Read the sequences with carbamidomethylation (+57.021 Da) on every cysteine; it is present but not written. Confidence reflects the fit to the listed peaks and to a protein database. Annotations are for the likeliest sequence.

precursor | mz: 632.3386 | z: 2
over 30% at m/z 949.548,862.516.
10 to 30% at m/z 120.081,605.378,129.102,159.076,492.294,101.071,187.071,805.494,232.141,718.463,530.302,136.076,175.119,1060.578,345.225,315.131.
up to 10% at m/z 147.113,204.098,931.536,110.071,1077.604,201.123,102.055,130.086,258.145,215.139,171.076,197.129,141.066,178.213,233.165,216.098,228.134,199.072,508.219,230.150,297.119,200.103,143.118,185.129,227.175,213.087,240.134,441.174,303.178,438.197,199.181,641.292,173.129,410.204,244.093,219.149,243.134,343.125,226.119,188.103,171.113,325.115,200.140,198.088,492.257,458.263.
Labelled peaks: no ion series assigned
Peptide call: none found
Neutral mass: 1262.663 Da

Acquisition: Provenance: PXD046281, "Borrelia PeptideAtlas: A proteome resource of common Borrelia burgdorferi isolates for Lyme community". Species: Borreliella burgdorferi. Experimental condition: run type: fraction series; strain: B31-5A4; extract: total proteome, high pH reversed-phase fractionation; fraction: fraction 6.